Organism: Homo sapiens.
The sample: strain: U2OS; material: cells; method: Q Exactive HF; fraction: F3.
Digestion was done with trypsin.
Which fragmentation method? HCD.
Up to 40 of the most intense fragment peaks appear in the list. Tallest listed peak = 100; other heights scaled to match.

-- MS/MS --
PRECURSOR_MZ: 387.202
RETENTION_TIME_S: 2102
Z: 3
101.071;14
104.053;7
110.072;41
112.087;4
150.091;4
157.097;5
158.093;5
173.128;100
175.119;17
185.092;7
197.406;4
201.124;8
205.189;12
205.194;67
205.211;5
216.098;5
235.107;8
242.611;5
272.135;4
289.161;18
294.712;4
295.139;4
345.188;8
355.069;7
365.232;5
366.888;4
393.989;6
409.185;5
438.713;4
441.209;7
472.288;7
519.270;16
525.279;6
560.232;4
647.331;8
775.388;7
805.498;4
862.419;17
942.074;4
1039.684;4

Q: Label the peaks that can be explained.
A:
- 175.119: y1
- 289.161: y2
- 519.270: y4
- 647.331: y5
- 775.388: y6
- 862.419: y7
- 201.124: b2
- 158.093: y1-NH3
- 272.135: y2-NH3
- 173.128: a2
- 157.097: internal PS-CO
- 185.092: internal PS
- 216.098: internal SQ
- 441.209: internal PSQQ
- 101.071: immonium Q
- 104.053: immonium M
- 112.087: immonium R-NH3

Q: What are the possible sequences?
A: SLPSQQMVNR (prob. 99%)

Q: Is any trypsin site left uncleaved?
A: The peptide contains none.

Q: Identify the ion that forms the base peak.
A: Identity of m/z 173.128: a2 - the first 2 residues (SL), charge 1+, minus CO.